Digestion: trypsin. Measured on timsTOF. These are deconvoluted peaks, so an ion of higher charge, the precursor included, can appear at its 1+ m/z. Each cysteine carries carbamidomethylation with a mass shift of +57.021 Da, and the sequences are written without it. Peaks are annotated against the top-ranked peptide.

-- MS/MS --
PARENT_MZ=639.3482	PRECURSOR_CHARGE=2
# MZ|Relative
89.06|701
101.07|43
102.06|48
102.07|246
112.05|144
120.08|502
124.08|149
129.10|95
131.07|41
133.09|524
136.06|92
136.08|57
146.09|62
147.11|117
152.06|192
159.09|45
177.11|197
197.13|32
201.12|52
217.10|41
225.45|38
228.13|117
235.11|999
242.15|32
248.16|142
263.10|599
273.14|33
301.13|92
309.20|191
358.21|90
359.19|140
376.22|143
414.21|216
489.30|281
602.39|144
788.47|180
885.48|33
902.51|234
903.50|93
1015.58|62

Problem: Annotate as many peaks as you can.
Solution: y1 = 147.11, y2 = 248.16, y3 = 376.22, y4 = 489.30, y5 = 602.39, y6 = 788.47, y7 = 902.51, b2 = 263.10, y1-H2O = 129.10, y3-H2O = 358.21, y3-NH3 = 359.19, y7-NH3 = 885.48, a2 = 235.11, int. IN = 228.13, int. IQ = 242.15, int. NW-CO = 273.14, int. NW = 301.13, int. INW = 414.21, immonium Q = 101.07, immonium F = 120.08, immonium W = 159.09

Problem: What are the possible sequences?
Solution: DFINWLIQTK
Est. probability: 0.99

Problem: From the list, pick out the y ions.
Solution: y1, y2, y3, y4, y5, y6 and y7.

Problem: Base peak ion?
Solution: m/z 235.11 = a2; the first 2 residues (DF), charge 1+, minus CO.